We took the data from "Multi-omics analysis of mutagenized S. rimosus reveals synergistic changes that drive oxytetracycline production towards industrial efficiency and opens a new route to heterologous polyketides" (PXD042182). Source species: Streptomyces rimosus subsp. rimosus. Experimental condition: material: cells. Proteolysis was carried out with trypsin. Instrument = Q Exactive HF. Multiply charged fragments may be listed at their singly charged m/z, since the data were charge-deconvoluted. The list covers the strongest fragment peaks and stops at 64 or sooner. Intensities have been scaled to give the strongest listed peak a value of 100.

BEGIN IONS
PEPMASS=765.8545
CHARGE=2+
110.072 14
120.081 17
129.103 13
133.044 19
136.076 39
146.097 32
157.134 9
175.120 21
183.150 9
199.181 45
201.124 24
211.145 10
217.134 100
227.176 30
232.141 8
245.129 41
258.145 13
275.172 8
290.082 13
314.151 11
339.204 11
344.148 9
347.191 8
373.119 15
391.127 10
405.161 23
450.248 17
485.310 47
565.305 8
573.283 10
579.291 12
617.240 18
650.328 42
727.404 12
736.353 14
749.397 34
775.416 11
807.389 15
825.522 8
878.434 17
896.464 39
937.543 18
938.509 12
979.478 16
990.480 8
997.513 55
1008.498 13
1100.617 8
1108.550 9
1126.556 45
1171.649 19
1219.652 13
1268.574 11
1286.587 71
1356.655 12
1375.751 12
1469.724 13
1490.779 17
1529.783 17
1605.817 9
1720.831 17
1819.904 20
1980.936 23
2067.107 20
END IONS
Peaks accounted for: y1+ at 175.120, y3+ at 450.248, y4+ at 579.291, y5+ at 650.328, y6+ at 749.397, y7+ at 896.464, y8+ at 997.513, y9+ at 1126.556, y10+ at 1286.587, b2+ at 245.129, b3+ at 405.161, y9-H2O+ at 1108.550, y10-H2O+ at 1268.574, b5-H2O+ at 617.240, a2+ at 217.134, int. C(cam)E at 290.082, int. C(cam)ET-H2O at 373.119, int. C(cam)ET at 391.127, immonium F at 120.081, immonium C(cam) at 133.044
Candidate peptides:
  (+26)-AFC(cam)ETFVAEFQR (confidence 80%)